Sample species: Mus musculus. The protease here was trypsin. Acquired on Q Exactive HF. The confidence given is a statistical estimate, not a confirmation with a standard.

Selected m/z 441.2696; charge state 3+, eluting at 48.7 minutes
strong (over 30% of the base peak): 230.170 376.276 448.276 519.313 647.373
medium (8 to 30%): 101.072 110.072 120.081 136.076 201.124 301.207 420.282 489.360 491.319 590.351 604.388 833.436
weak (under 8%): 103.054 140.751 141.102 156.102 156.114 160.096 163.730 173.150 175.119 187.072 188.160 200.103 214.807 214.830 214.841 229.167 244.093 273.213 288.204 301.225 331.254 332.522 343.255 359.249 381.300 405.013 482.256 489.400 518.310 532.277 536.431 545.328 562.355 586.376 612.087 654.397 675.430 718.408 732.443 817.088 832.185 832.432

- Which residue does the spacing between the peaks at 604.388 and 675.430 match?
  Between the peaks lies a gap of 71.042, matching alanine (A), for which the residue mass is 71.037.

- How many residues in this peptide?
  The peptide has 9 residues.

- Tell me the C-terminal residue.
  It is lysine (K).

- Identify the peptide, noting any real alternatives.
  [+229.1629]-AFAAGADIK[+229.1629]
ID confidence: confident, 99%
Not ruled out: nothing close

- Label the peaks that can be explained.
  120.081: imm F
187.072: internal AD
200.103: internal AAG
230.170: cleaved tag
244.093: internal GAD
273.213: a1+
301.207: b1+
359.249: y1-NH3+
376.276: y1+
420.282: a2+
448.276: b2+
489.360: y2+
491.319: a3+
519.313: b3+
562.355: a4+
586.376: y3-H2O+
590.351: b4+
604.388: y3+
647.373: b5+
675.430: y4+
718.408: b6+
732.443: y5+
833.436: b7+

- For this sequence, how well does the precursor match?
  The theoretical m/z is 441.2675, which gives an error of +4.7 ppm.

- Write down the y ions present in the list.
  y1, y2, y3, y4 and y5.

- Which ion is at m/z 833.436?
  m/z 833.436 is labelled b7+, which refers to the first 7 residues (AFAAGAD), charge 1+.